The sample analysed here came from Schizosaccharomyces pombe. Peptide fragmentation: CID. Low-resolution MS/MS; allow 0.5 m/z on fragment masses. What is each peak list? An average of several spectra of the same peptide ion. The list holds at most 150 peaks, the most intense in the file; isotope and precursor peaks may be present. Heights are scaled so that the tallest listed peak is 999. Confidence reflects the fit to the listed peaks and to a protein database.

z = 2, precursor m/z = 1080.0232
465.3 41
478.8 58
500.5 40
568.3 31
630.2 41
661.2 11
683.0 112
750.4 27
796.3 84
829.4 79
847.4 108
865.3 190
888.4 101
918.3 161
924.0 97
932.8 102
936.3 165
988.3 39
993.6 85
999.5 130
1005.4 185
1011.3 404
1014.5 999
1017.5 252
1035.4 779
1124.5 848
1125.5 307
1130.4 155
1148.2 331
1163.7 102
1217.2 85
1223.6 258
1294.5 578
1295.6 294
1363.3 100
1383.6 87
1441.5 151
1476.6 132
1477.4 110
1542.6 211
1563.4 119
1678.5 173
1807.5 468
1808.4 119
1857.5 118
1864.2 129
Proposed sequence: DSVSEVTFAVLSQLSDEGYL (confidence 99%)
Formula: C95H147N21O36 | Cleavages seen: 13 of 19 | Species: Schizosaccharomyces pombe
Peak assignments:
y6	683.0
y7	796.3
b8-H2O	847.4
b8	865.3
b9-H2O	918.3
y8	924.0
b9	936.3
y9	1011.3
b10-H2O	1017.5
b10	1035.4
y10	1124.5
y10 M+1	1125.5
b11-H2O	1130.4
b11	1148.2
y11	1223.6
y12	1294.5
y12 M+1	1295.6
b13	1363.3
y13	1441.5
b14	1476.6
b14 M+1	1477.4
y14	1542.6
b15	1563.4
b16	1678.5
b17	1807.5
b17 M+1	1808.4
y17	1857.5